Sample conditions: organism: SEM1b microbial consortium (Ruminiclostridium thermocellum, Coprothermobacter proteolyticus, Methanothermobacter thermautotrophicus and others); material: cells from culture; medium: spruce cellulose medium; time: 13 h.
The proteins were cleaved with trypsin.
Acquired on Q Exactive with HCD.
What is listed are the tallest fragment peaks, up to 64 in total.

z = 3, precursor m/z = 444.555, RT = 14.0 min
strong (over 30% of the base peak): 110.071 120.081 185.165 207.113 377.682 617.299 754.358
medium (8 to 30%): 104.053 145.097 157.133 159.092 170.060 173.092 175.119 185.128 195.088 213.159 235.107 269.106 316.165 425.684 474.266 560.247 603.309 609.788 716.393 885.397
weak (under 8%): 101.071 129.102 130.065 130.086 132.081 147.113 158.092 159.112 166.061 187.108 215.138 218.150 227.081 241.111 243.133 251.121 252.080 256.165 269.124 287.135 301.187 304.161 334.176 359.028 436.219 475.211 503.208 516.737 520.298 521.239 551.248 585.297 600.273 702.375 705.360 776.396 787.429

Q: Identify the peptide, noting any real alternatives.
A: IVSFMHGGAQER (99%)

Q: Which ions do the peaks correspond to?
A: [(175.119, "y1 +R"), (304.161, "y2 +E"), (617.299, "y6"), (754.358, "y7 +H"), (377.682, "y7²⁺"), (885.397, "y8 +M"), (516.737, "y9²⁺ +F"), (609.788, "y11²⁺ +VS"), (213.159, "b2 +IV"), (158.092, "y1-NH3"), (287.135, "y2-NH3"), (600.273, "y6-NH3"), (551.248, "y10-H2O²⁺"), (185.165, "a2"), (159.112, "internal VS-CO"), (187.108, "internal VS"), (195.088, "internal HG"), (207.113, "internal SF-CO"), (235.107, "internal SF"), (241.111, "internal MH-CO"), (269.106, "internal MH"), (316.165, "internal VSF-H2O"), (334.176, "internal VSF"), (503.208, "internal SFMH"), (101.071, "Imm-Q"), (104.053, "Imm-M"), (110.071, "Imm-H"), (120.081, "Imm-F")]

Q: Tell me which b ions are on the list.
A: b2.

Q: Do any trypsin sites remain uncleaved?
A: No missed cleavages.